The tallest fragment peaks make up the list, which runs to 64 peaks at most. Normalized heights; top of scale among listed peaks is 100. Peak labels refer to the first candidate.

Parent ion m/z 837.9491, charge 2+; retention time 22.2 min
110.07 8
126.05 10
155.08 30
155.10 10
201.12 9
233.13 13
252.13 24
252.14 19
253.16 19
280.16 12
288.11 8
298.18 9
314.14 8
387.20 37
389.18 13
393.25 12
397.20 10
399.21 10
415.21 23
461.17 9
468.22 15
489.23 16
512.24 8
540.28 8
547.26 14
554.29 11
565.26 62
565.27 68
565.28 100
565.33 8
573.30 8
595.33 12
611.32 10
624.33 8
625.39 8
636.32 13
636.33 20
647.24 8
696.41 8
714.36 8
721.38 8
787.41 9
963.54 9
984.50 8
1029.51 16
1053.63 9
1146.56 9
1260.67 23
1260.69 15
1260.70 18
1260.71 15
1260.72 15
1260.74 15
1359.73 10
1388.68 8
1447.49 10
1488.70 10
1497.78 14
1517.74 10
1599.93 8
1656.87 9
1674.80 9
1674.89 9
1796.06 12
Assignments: y3 +HTG (314.14); y5 +PG (468.22); y6 +P (565.27); y7 +A (636.32); y10 +TII (963.54); y13 +PVT (1260.70); b2 +GP (155.08); b3 +P (252.14); b4 +Y (415.21); b5 +P (512.24); b6 +V (611.32); y6-H2O (547.26); y12-H2O 2+ (573.30); b4-H2O (397.20); a4 (387.20); prec (1674.89); int. PVT-H2O (280.16); int. PVT (298.18); int. PPYPV (554.29); int. PVTTII (625.39); immonium H (110.07)
Likeliest peptide: GPPYPVTTIIAPPGHTG (confidence 99%)
Molecular formula: C78H119N19O22 | Calculated mass: 1673.8777 Da | Mass error: +3.5 ppm | Explained intensity: 35% | Cleavages seen: 10 of 16 | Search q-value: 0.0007 | From protein: Probable E3 ubiquitin-protein ligase DTX2 (DTX2, Q86UW9) | Protein positions: 177-193 | Species: Homo sapiens | Precursor neutral mass: 1673.884 Da

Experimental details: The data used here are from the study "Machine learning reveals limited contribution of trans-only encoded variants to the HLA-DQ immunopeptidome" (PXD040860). Species sampled: Homo sapiens. The sample: run type: fraction series; strain: IHW09060; material: HLA-homozygous B lymphoblastoid cells; medium: RPMI with 15% fetal bovine serum and sodium pyruvate; extract: HLA-DQ-bound peptides (SPVL3 antibody affinity eluate); fraction: RP-HPLC fraction 21. No enzymatic digestion preceded the measurement of these peptides. Recorded on TripleTOF 5600.